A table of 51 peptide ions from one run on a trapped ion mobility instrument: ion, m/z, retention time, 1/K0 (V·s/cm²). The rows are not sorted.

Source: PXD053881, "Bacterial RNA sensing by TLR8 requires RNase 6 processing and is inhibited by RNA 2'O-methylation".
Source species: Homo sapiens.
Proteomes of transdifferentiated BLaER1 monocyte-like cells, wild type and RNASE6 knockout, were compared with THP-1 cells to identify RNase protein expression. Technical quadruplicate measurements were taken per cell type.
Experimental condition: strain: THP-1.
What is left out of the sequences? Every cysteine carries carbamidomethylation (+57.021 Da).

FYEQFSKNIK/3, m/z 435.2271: 35.5 min, 1/K0 0.744
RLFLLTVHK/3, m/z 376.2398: 36.1 min, 1/K0 0.707
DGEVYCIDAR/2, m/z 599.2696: 33.8 min, 1/K0 0.893
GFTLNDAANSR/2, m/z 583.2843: 30.6 min, 1/K0 0.899
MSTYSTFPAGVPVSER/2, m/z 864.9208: 58.3 min, 1/K0 1.083
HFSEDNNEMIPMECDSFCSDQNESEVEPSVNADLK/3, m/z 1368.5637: 71.2 min, 1/K0 1.111
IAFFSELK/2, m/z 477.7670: 67.7 min, 1/K0 0.808
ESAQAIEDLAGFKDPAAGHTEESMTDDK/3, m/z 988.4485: 61.9 min, 1/K0 1.017
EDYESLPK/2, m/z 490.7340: 23.2 min, 1/K0 0.826
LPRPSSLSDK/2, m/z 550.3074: 14.5 min, 1/K0 0.879
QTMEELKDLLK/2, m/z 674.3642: 62.8 min, 1/K0 1.001
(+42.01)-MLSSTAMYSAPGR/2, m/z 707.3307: 68.6 min, 1/K0 1.073
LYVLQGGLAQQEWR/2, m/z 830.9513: 70.4 min, 1/K0 1.057
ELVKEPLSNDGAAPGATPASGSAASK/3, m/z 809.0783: 35.2 min, 1/K0 0.934
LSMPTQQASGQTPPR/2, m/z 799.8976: 30.4 min, 1/K0 1.032
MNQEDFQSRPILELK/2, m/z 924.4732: 56.5 min, 1/K0 1.126
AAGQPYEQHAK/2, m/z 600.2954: 2.7 min, 1/K0 0.922
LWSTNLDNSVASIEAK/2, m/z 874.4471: 69.8 min, 1/K0 1.110
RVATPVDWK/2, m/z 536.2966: 23.2 min, 1/K0 0.876
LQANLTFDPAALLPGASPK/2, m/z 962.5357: 86.6 min, 1/K0 1.128
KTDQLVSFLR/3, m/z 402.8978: 50.0 min, 1/K0 0.711
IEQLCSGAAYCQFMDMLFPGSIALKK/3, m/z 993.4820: 91.1 min, 1/K0 1.035
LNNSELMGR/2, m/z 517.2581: 19.9 min, 1/K0 0.846
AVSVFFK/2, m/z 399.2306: 45.2 min, 1/K0 0.725
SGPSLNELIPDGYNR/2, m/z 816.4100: 70.7 min, 1/K0 1.037
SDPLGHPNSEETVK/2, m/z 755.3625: 13.6 min, 1/K0 0.995
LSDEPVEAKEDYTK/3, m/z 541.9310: 21.0 min, 1/K0 0.875
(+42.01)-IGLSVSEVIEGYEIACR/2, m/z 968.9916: 92.3 min, 1/K0 1.131
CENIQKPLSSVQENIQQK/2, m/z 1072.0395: 40.1 min, 1/K0 1.187
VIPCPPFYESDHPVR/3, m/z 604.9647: 52.1 min, 1/K0 0.881
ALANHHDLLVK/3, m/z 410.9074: 55.0 min, 1/K0 0.758
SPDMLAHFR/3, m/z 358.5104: 36.9 min, 1/K0 0.713
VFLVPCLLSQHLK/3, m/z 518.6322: 77.5 min, 1/K0 0.850
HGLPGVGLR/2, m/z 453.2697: 13.7 min, 1/K0 0.800
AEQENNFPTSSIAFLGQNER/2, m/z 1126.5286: 72.5 min, 1/K0 1.218
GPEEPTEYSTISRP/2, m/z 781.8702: 36.5 min, 1/K0 1.002
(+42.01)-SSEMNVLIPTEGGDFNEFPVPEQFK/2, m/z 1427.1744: 90.0 min, 1/K0 1.372
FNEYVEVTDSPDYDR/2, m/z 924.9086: 52.3 min, 1/K0 1.094
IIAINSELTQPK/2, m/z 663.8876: 50.3 min, 1/K0 0.984
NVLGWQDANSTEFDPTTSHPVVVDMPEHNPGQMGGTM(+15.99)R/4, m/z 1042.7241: 72.2 min, 1/K0 0.966
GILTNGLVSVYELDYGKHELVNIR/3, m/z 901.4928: 82.3 min, 1/K0 1.064
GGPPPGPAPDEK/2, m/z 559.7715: 9.0 min, 1/K0 0.879
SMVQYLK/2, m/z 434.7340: 31.8 min, 1/K0 0.791
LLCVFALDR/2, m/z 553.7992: 72.1 min, 1/K0 0.892
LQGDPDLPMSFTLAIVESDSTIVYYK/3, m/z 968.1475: 88.7 min, 1/K0 1.025
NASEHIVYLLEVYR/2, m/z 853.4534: 73.8 min, 1/K0 1.106
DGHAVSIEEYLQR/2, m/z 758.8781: 56.3 min, 1/K0 1.027
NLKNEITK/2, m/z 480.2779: 7.7 min, 1/K0 0.803
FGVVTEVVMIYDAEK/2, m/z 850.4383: 86.3 min, 1/K0 1.078
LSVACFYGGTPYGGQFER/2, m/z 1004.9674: 72.5 min, 1/K0 1.159
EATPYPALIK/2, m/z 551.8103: 46.9 min, 1/K0 0.885